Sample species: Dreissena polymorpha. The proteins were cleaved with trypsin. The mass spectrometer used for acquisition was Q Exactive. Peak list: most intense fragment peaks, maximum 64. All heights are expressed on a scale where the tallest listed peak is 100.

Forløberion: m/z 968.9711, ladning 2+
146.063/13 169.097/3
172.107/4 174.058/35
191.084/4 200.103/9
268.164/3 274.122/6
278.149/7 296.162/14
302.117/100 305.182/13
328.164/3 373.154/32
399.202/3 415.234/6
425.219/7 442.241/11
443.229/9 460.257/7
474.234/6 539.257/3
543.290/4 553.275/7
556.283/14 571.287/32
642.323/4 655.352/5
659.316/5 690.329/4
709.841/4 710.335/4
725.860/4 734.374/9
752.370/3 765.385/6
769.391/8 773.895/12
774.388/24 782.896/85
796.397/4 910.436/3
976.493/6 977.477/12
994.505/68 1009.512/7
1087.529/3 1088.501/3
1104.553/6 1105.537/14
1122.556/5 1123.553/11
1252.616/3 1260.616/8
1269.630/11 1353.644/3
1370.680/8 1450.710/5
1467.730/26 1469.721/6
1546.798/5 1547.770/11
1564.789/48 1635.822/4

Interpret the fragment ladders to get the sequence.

Precursor (2+) at m/z 968.9711: neutral mass 1935.928 Da.

y series (read from the C-terminus; start 19.018, water plus a proton):
y 305.182: +286.164 = a gap (residues unknown)
y 442.241: +137.059 = H
y 556.283: +114.042 = N
y 655.352: +99.069 = V
y 769.391: +114.039 = N
y 994.505: +225.114 = a gap (could be P + Q, in either order)
y 1122.556: +128.051 = Q
y 1269.630: +147.074 = F
y 1370.680: +101.050 = T
y 1467.730: +97.050 = P
y 1564.789: +97.059 = P
y 1635.822: +71.033 = A
Mass difference, last y ion to MH+: 301.11 = a gap (could be D + W, in either order)

Take a proton (1.007) as the start and read the b series from the N-terminus:
b1 174.058: +173.051 = M with the terminal +42.01
b2 302.117: +128.059 = Q
b3 373.154: +71.037 = A

What the steps support is [Acetyl]-MQAPPTFQ[gap 225.114]NVNH[gap 286.164]; they leave the rest open.

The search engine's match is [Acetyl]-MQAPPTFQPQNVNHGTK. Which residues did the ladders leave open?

PQ weighs 225.111, for the gap of 225.114.
GTK weighs 286.164, for the gap of 286.164.
The whole peptide comes to 1935.926 Da, against 1935.928 measured.

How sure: confident
Matched peaks:
146.063 a1
169.097 internal AP
172.107 internal QA-CO
174.058 b1
200.103 internal QA
274.122 a2
278.149 internal PPT-H2O
296.162 internal PPT
302.117 b2
305.182 y3
328.164 internal NVN
373.154 b3
425.219 y4-NH3
442.241 y4
443.229 internal PPTF
474.234 internal PTFQ
539.257 y5-NH3
553.275 y10-NH3(2+)
556.283 y5
571.287 internal PPTFQ
655.352 y6
690.329 internal PQNVNH
725.860 y13-NH3(2+)
734.374 y13(2+)
752.370 y7-NH3
769.391 y7
773.895 y14-H2O(2+)
774.388 y14-NH3(2+)
782.896 y14(2+)
976.493 y9-H2O
977.477 y9-NH3
994.505 y9
1104.553 y10-H2O
1105.537 y10-NH3
1122.556 y10
1252.616 y11-NH3
1269.630 y11
1353.644 y12-NH3
1370.680 y12
1450.710 y13-NH3
1467.730 y13
1547.770 y14-NH3
1564.789 y14
1635.822 y15